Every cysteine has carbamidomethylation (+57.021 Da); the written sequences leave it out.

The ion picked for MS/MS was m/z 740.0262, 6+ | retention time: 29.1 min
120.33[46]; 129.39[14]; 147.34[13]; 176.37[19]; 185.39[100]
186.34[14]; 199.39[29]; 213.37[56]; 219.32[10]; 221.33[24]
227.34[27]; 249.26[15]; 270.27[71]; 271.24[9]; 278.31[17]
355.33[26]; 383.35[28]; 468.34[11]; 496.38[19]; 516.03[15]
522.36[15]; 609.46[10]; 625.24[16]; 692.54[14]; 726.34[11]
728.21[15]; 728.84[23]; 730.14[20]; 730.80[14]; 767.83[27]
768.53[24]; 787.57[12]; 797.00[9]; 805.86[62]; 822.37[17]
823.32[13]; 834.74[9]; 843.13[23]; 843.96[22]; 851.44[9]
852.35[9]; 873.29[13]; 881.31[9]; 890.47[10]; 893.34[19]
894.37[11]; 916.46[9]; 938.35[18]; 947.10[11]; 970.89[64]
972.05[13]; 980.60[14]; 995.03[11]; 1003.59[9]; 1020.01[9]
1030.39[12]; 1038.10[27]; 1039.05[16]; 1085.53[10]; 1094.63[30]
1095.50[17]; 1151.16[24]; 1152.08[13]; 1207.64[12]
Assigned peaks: 185.39 a2, 970.89 y26^3+, 805.86 y21^3+, 213.37 b2, 120.33 immonium F, 1094.63 y19^2+, 383.35 y6^2+, 1038.10 y18^2+, 1151.16 y20^2+, 893.34 y8, 938.35 b9-H2O or y25^3+, 822.37 y7, 278.31 y2, 516.03 y9^2+, 522.36 y4, 980.60 y17^2+, 1030.39 y9, 1207.64 y21^2+, 787.57 y14^2+, 894.37 y8 M+1, 1085.53 b10
Proposed sequence: IVFTGEGDHEPESQPGDIIILLDEKEHSTFAHAGQDLMMK
Certainty: confident, 99%
Chemical formula: C194H300N50O65S2; Error: -0.3 ppm; Observed mass: 4434.114 Da; Stretches of unproven order: I1-V2, F3-E10, P11-Q14, P15-I19, E24-E26, H27-A31, Q35-D36, L37-M38, M39-K40

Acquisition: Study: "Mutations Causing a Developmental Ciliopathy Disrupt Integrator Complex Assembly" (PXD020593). Species in the dataset: Drosophila melanogaster and Homo sapiens. Recorded for this sample: strain: S2. The sample was digested using trypsin. For these measurements the instrument was Orbitrap Fusion. Fragment masses are of low resolution, good to about 0.5 m/z.